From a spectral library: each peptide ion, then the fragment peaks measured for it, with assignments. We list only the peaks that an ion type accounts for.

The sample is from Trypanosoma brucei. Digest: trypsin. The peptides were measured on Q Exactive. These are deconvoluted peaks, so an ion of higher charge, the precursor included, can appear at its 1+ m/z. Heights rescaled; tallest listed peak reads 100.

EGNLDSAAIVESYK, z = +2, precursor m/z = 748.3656
102.056 <6> "a1";
129.102 <19> "y1-H2O";
130.087 <5> "y1-NH3";
136.076 <24> "immonium Y";
147.113 <15> "y1";
169.061 <4> "b2-H2O";
200.140 <4> "internal NL-CO";
201.123 <3> "internal LD-CO";
228.135 <12> "internal NL";
229.119 <5> "internal LD";
283.104 <45> "b3-H2O";
301.115 <25> "b3";
310.175 <3> "y2";
345.138 <3> "internal DSAA";
397.210 <4> "y3";
526.251 <17> "y4";
625.319 <9> "y5";
738.404 <6> "y6";
809.440 <15> "y7";
880.478 <8> "y8";
949.503 <13> "y9-H2O";
950.476 <5> "y9-NH3";
967.509 <100> "y9";
1082.526 <36> "y10"
Est. probability: 99%

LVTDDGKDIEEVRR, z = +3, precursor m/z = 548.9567
112.087 <2> "immonium R-NH3";
173.129 <4> "internal VT-CO";
175.119 <11> "y1";
185.165 <33> "a2";
201.123 <3> "internal VT";
213.160 <9> "b2";
215.647 <1> "y3²⁺";
217.081 <2> "internal TD";
416.177 <1> "internal DDGK";
430.290 <1> "y3";
542.300 <1> "y4-NH3";
559.331 <1> "y4";
657.820 <1> "b12²⁺";
801.458 <14> "y6";
899.454 <2> "y7-NH3";
916.480 <4> "y7";
1044.583 <2> "y8";
1101.603 <38> "y9";
1199.609 <4> "y10-NH3";
1216.629 <27> "y10";
1331.656 <16> "y11";
1414.683 <11> "y12-H2O";
1432.703 <100> "y12";
1513.753 <4> "y13-H2O";
1531.773 <13> "y13"
Est. probability: 99%

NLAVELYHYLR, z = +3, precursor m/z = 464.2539
102.055 <5> "immonium E";
110.072 <26> "immonium H";
136.076 <29> "immonium Y";
143.118 <49> "internal AV-CO";
157.134 <4> "internal LA-CO";
171.113 <36> "internal AV";
175.119 <36> "y1";
185.129 <5> "internal LA";
200.140 <100> "a2";
201.124 <13> "internal VE-CO";
211.108 <5> "b2-NH3";
215.139 <11> "internal EL-CO";
228.134 <21> "b2";
229.119 <17> "internal VE";
243.133 <5> "internal EL";
288.203 <23> "y2";
299.172 <5> "b3";
300.155 <22> "internal AVE";
301.128 <5> "internal YH";
342.203 <5> "internal VEL";
451.268 <46> "y3";
588.326 <92> "y4";
751.389 <81> "y5";
864.475 <67> "y6";
975.506 <50> "y7-H2O";
993.517 <92> "y7";
1092.586 <28> "y8";
1163.620 <26> "y9"
Est. probability: 99%

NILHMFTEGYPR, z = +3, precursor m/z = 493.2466
102.056 <38> "immonium E";
104.054 <23> "immonium M";
110.072 <71> "immonium H";
120.081 <100> "immonium F";
136.076 <90> "immonium Y";
175.119 <51> "y1";
200.140 <100> "a2";
228.135 <14> "b2";
255.145 <48> "y2-NH3";
272.172 <65> "y2";
382.191 <27> "internal LHM";
435.236 <15> "y3";
478.282 <13> "b4";
603.289 <18> "y5-H2O";
609.314 <13> "b5";
621.299 <47> "y5";
722.347 <46> "y6";
869.413 <47> "y7";
1000.456 <86> "y8";
1119.507 <12> "y9-H2O";
1137.510 <29> "y9"
Est. probability: 99%

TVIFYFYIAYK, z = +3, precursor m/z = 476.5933
120.081 <82> "immonium F";
129.103 <86> "y1-H2O";
130.087 <50> "y1-NH3";
136.076 <100> "immonium Y";
147.113 <64> "y1";
173.128 <7> "a2";
201.124 <10> "b2";
310.177 <29> "y2";
381.215 <24> "y3";
494.298 <11> "y4";
606.333 <12> "b5-H2O";
916.465 <86> "b7-H2O";
934.475 <39> "b7"
Est. probability: 95%